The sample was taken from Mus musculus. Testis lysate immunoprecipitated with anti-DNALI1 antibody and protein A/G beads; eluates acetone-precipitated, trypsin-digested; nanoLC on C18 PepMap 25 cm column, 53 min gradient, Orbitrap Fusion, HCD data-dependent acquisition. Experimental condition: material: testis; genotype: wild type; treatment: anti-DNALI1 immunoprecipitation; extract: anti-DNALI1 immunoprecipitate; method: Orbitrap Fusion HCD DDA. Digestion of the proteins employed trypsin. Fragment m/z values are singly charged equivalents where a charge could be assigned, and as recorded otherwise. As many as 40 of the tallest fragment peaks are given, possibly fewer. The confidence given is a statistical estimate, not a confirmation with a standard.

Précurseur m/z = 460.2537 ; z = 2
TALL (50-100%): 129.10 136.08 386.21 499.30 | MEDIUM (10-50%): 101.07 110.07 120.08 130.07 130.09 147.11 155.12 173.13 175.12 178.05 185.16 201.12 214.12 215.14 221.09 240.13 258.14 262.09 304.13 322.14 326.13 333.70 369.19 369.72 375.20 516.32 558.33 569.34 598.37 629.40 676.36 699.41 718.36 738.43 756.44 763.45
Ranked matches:
1. YGTVIPNR 99%
Modifications: none
Elemental formula: C41H66N12O12
Monoisotopic mass: 918.4923 Da
Mass error: +0.6 ppm
Explained intensity: 52%
Bonds covered: 6 of 7
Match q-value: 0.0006
Organism: Mus musculus
Precursor neutral mass: 918.493 Da
Residues the ladder does not order: P6-N7
Matched peaks: 175.12: y1, 386.21: y3, 499.30: y4, 598.37: y5, 699.41: y6, 756.44: y7, 221.09: b2, 322.14: b3, 369.19: y3-NH3, 738.43: y7-H2O, 369.72: y7-H2O^2+, 304.13: b3-H2O, 173.13: internal TV-CO, 201.12: internal TV, 136.08: imm(Y)